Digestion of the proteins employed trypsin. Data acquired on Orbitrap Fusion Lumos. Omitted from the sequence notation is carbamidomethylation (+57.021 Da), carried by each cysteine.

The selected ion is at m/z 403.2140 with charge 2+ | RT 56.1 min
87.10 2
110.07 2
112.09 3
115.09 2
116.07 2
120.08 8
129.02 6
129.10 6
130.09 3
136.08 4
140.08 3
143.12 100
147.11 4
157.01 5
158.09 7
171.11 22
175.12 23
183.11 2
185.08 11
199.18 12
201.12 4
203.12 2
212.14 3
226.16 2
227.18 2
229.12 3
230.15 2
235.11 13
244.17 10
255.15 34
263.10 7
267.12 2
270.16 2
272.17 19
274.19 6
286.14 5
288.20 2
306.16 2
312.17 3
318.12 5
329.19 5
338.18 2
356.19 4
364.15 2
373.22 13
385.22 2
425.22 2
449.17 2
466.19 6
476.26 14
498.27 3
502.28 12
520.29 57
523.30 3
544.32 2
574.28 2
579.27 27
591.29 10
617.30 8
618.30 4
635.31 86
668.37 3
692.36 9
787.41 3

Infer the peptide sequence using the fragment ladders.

A neutral mass of 804.413 Da follows from the precursor at m/z 403.2140 with charge 2+.

y ladder as read from the C-terminus, with water plus a proton (19.018) as the base:
y1 175.12: +156.10 = R
y2 272.17: +97.05 = P
y3 373.22: +101.05 = T
y4 520.29: +147.07 = F
y5 635.31: +115.02 = D
From the final y ion to the full peptide (MH+): 170.11 = possibly A + V, or G + L/I

b ladder, starting at 1.007 for a proton, read from the N-terminus:
b2 171.11: +170.10 = possibly A + V, or G + L/I
b3 286.14: +115.03 = D

So far the sequence reads {170.10}DFTPR, with masses in place of the unread parts.

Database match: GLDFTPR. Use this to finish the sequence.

170.10 = GL (calculated 170.106)
Peptide mass: 804.413 Da (calculated).

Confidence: near certain
Assigned peaks:
112.09 → immonium R-NH3
120.08 → immonium F
143.12 → a2+
158.09 → y1-NH3+
171.11 → b2+
175.12 → y1+
201.12 → internal-LD-CO
229.12 → internal-LD
235.11 → internal-DF-CO
255.15 → y2-NH3+
263.10 → internal-DF
272.17 → y2+
286.14 → b3+
356.19 → y3-NH3+
364.15 → internal-DFT
373.22 → y3+
502.28 → y4-H2O+
520.29 → y4+
617.30 → y5-H2O+
635.31 → y5+